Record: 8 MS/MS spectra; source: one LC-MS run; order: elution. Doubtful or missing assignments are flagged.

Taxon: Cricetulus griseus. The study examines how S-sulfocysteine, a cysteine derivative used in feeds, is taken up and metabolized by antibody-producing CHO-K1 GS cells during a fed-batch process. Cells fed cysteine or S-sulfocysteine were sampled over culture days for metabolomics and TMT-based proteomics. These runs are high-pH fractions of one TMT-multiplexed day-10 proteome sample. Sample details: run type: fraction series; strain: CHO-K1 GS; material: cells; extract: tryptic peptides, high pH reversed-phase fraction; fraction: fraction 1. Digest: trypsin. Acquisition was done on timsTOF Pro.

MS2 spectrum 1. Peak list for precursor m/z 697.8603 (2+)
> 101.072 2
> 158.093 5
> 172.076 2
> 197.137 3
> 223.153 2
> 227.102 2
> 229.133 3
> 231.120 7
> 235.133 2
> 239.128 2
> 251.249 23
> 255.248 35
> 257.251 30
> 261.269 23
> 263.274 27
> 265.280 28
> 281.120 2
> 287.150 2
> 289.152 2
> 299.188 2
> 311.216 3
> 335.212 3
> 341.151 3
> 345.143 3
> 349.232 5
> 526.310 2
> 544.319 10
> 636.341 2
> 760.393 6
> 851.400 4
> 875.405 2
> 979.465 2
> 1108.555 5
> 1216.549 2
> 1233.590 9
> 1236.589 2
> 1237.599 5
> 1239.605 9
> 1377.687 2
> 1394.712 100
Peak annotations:
544.32  y4
760.39  y6
851.40  b5
979.47  b6
158.09  y1-NH3
526.31  y4-H2O
1394.71  precursor
101.07  imm(Q)
Ranking:
1. (+304.21)-QSDTDQQIR | strong, 90%
Intensity explained: 34%
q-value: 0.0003

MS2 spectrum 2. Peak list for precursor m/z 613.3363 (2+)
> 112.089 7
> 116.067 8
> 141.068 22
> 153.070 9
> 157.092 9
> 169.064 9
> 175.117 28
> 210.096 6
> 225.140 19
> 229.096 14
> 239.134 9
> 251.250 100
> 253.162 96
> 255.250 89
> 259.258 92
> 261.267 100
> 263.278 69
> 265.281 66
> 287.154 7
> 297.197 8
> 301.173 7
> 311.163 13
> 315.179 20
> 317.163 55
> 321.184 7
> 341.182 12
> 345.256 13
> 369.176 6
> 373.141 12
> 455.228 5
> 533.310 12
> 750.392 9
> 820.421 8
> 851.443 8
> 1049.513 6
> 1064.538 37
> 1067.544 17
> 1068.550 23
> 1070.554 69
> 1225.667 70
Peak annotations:
175.12  y1
533.31  y5
820.42  y8
750.39  b5
851.44  b6
1225.67  precursor
Ranking:
1. (+304.21)-TTGEGTSLR | strong, 90%
Intensity explained: 11%
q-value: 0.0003

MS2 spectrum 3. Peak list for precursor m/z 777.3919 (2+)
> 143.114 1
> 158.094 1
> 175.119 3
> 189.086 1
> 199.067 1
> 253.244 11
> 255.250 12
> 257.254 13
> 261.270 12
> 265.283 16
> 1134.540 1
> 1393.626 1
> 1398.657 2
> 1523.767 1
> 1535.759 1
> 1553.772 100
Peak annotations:
175.12  y1
1134.54  y11
158.09  y1-NH3
1553.77  precursor
Ranking:
1. (+304.21)-DSESTEAGGIQR | weak, 60%

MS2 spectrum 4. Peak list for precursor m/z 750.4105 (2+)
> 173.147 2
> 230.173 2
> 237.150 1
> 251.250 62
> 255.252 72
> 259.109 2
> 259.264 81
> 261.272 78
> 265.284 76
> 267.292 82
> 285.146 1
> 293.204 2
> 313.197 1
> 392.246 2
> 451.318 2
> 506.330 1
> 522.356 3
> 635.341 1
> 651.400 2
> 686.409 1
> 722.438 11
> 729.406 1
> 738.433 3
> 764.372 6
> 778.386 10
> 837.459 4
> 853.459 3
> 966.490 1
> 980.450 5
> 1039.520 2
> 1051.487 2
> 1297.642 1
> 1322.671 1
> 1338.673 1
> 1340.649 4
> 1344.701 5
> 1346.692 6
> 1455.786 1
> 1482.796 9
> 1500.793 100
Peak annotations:
451.32  y1
722.44  y4
837.46  y5
778.39  b4
Ranking:
1. (+304.21)-TQEDPSSK(+304.21) | strong, 90%
Intensity explained: 4%
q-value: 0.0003
Probable co-eluting peptide: (+304.21)-SAADDSEAK(+304.21) [z=2] - y2 522.36, y3 651.40, y4 738.43, b5 764.37, y5 853.46, b7 980.45, y7 1039.52, b8 1051.49

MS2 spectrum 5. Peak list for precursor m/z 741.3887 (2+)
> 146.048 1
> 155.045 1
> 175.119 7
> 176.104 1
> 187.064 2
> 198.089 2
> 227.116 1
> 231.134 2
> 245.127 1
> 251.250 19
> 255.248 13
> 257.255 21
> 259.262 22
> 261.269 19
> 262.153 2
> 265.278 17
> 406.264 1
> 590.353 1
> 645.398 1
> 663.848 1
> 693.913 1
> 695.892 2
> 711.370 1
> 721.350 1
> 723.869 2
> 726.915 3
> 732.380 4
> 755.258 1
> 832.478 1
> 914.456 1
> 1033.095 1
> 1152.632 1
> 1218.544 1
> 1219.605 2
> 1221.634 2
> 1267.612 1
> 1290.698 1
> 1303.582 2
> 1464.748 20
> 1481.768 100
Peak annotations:
175.12  y1
262.15  y2
590.35  b2
832.48  b4
245.13  y2-NH3
406.26  a1
732.38  precursor-H2O²⁺
1481.77  precursor
Ranking:
1. (+304.21)-ERLELC(+57.02)DSR | strong, 90%
Intensity explained: 41%
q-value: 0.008

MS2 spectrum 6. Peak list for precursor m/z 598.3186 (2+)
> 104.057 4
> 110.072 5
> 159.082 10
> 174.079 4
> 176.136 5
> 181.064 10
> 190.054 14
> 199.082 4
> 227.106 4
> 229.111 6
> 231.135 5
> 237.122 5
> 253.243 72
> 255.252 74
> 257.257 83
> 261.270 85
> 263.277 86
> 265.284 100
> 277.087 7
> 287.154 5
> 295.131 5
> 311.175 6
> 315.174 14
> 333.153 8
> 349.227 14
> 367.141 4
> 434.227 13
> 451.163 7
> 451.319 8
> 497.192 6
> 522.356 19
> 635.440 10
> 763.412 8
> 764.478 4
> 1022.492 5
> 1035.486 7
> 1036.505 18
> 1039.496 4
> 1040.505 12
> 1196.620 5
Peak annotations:
451.32  y1
522.36  y2
635.44  y3
190.05  b1
Ranking:
1. (+42.01)-M(+15.99)ENQLAK(+304.21) | strong, 90%
Intensity explained: 7%
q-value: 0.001

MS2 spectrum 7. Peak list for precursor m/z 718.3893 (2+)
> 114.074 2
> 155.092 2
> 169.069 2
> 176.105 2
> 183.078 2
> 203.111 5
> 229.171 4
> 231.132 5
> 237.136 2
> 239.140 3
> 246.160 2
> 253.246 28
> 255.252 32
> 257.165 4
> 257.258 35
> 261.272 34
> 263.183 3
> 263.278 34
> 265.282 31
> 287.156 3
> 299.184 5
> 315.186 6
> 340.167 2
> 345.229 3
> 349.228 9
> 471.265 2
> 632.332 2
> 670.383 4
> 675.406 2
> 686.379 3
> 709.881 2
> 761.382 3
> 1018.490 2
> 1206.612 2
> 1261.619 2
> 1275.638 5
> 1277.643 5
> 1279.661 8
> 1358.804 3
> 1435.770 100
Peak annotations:
246.16  y2
632.33  y6
761.38  y7
1018.49  y9
675.41  b3
471.27  y4-NH3
709.88  precursor-NH3²⁺
Ranking:
1. (+304.21)-LQEEGSLEAR | strong, 90%
Intensity explained: 4%
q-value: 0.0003

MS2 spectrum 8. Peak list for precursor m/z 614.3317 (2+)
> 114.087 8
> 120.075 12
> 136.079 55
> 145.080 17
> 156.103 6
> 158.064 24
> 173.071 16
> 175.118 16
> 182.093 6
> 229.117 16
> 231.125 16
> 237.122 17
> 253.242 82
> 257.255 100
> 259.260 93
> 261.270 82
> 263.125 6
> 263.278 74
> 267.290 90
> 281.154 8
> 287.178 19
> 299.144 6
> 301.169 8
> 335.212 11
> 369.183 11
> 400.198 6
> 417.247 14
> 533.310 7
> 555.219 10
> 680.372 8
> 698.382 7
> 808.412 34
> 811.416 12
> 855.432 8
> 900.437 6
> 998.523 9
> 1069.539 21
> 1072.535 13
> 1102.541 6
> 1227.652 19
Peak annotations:
175.12  y1
417.25  y3
808.41  y6
811.42  b4
1227.65  precursor
Ranking:
1. (+304.21)-DYLDLER | strong, 90%
Intensity explained: 10%
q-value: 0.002
Protein: Hexamethylene bis-acetamide inducible 2 (Hexim2, G3HLM9)